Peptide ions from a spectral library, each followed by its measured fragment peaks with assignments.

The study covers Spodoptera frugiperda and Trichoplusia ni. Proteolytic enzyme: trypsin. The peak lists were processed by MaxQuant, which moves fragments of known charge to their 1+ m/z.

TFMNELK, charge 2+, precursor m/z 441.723
```text
120.08:27 <immonium F>
129.10:7 <y1-18>
147.11:3 <y1>
175.12:8
176.11:3
177.10:3
185.16:7
199.11:3
199.14:2
201.12:24
203.12:4
212.10:8
215.14:8 <internal EL-28>
221.13:91 <a2>
225.10:4
225.12:2 <internal EL-18>
229.12:100
243.13:6 <internal EL>
244.09:8 <internal NE>
246.09:10 <internal MN>
249.12:9 <b2>
260.20:15 <y2>
267.15:2
288.20:2
324.19:2
342.20:30
357.18:3 <internal NEL>
371.23:2 <y3-18>
375.13:25 <internal MNE>
389.24:3 <y3>
461.25:4
488.22:2 <internal MNEL>
503.28:14 <y4>
589.31:8
590.29:3
634.32:67 <y5>
705.33:3
736.38:2
746.40:14
781.40:19 <y6>
```
Reliability: high, 99%